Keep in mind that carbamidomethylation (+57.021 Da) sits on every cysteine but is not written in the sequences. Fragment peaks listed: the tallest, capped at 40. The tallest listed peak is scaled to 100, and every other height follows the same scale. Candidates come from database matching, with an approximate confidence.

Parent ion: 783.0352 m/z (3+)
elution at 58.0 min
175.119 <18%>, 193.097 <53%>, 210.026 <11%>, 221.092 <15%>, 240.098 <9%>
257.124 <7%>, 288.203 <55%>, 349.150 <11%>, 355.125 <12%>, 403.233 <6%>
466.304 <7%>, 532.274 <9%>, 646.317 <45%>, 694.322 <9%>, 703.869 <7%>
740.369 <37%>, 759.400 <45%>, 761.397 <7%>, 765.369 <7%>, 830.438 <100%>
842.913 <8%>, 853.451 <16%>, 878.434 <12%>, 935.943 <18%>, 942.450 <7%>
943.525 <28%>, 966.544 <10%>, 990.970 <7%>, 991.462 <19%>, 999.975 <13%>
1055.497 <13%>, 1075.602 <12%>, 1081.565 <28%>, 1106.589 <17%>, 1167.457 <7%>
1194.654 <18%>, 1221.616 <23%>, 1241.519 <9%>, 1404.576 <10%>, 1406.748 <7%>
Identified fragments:
  175.119 y1 +R
  288.203 y2 +L
  403.233 y3 +D
  532.274 y4 +E
  646.317 y5 +N
  759.400 y6 +L
  830.438 y7 +A
  943.525 y8 +I
  1106.589 y9 +Y
  1221.616 y10 +D
  703.869 y12^2 +GK
  842.913 y14^2 +YD
  878.434 y15^2 +A
  935.943 y16^2 +D
  999.975 y17^2 +Q
  221.092 b2 +GY
  349.150 b3 +Q
  1241.519 b11
  1404.576 b12 +Y
  990.970 y17-H2O^2
  991.462 y17-NH3^2
  1055.497 y18-NH3^2
  193.097 a2
  257.124 internal QQ
What it could be:
  GYQQDAYDGKDYIALNEDLR - 0.99
Elemental formula: C102H151N27O37; Precursor error: +3.1 ppm; Intensity explained: 73%; Backbone bonds with an ion: 16 of 19; Stretches of unproven order: G1-Y2, Y7-D8, G9-K10

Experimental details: The sample comes from Homo sapiens. Sample conditions: material: lung tissue; clinical group: lung adenocarcinoma tumor; method: nanoLC-MS/MS, Q Exactive Plus, data-dependent, label-free. The technique used to fragment the peptides was HCD.